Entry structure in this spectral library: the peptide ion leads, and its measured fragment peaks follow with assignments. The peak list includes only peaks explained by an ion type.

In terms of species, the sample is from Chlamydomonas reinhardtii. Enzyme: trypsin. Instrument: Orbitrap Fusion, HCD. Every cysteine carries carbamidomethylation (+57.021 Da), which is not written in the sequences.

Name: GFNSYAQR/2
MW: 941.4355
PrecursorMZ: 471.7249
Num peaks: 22
120.081 392 imm F
136.076 42 imm Y
158.092 47 y1-NH3
174.087 54 internal NS-CO
175.119 265 y1
177.102 999 a2
200.103 32 internal AQ
202.082 43 internal NS
205.097 130 b2
303.178 61 y2
319.140 58 b3
357.188 67 y3-NH3
360.675 65 y6-H2O^2+
374.214 345 y3
388.161 38 b4-H2O
462.719 79 precursor-H2O^2+
537.278 367 y4
606.298 32 y5-H2O
624.309 559 y5
720.342 94 y6-H2O
721.326 286 y6-NH3
738.353 835 y6
Conf.: confident, 99%

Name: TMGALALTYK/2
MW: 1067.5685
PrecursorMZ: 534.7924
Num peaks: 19
129.102 88 y1-H2O
130.086 27 y1-NH3
136.076 38 imm Y
147.113 57 y1
205.100 705 a2
233.095 136 b2
242.150 45 internal GAL
290.117 86 b3
310.176 77 y2
313.187 90 internal GALA
361.154 41 b4
411.224 173 y3
484.268 26 y9^2+
524.307 68 y4
595.345 109 y5
708.429 126 y6
779.465 54 y7
836.488 999 y8
967.530 54 y9
Conf.: confident, 99%

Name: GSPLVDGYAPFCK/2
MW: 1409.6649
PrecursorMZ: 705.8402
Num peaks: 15
130.086 134 y1-NH3
136.076 136 imm Y
147.113 123 y1
224.103 199 b3-H2O
307.143 261 y2
327.202 216 a4
355.197 280 b4
425.239 293 internal PLVD
436.254 140 b5-H2O
551.264 999 y4
633.813 984 y11^2+
842.388 331 y7
957.414 853 y8
1056.481 501 y9
1169.564 134 y10
Conf.: confident, 99%

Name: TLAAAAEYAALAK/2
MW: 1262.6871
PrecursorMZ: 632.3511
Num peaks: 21
136.076 69 imm Y
143.081 49 internal AA
147.113 49 y1
187.144 999 a2
215.139 405 b2
218.150 40 y2
286.176 231 b3
306.145 37 internal YAA
339.203 38 b4-H2O
357.213 108 b4
402.272 69 y4
410.240 48 b5-H2O
428.250 54 b5
435.187 46 internal AAEY
473.309 99 y5
636.373 130 y6
765.417 119 y7
836.450 224 y8
907.487 280 y9
978.525 223 y10
1049.562 493 y11
Conf.: confident, 99%

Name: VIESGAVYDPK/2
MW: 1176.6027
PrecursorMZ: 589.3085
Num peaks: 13
129.102 113 y1-H2O
185.165 999 a2
213.160 377 b2
226.154 88 y2-H2O
244.165 500 y2
342.202 88 b3
359.192 97 y3
522.255 133 y4
621.324 70 y5
749.382 123 y7
836.415 308 y8
965.456 624 y9
1078.538 94 y10
Conf.: confident, 99%